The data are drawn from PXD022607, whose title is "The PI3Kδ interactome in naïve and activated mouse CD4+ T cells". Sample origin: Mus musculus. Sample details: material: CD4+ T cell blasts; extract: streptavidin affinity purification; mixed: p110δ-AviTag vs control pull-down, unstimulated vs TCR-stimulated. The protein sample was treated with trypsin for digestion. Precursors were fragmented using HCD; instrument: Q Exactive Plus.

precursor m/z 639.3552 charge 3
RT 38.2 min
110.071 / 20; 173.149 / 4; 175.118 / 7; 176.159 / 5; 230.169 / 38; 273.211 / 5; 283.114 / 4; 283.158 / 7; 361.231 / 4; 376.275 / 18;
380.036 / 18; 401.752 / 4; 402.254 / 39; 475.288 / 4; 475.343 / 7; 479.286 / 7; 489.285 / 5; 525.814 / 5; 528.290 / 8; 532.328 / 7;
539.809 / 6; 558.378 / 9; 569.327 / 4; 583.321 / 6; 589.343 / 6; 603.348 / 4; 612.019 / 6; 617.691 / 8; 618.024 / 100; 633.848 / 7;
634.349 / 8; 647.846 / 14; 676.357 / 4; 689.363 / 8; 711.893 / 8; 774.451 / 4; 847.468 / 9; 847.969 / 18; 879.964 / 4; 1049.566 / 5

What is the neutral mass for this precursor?
Neutral mass: 1915.044 Da; formula: (m/z − 1.00728) × 3.

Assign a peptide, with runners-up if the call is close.
(+229.16)-TK(+229.16)DSSTSEM(+15.99)VK(+229.16) [near certain, 99%]

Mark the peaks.
intact tag (230.169), y1 (376.275), b3 2+ (402.254), y2 (475.343), b5 2+ (489.285), b6 2+ (539.809), y3-CH4SO (558.378), b7 2+ (583.321), p-CH4SO 3+ (618.024), b8 2+ (647.846), y5-CH4SO (774.451), y8-CH4SO (1049.566)

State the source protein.
ESF1 homolog (Esf1, Q3V1V3), residues 189 to 199.

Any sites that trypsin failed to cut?
Count: 1. Location: after K2.

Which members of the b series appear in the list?
b3, b5, b6, b7 and b8.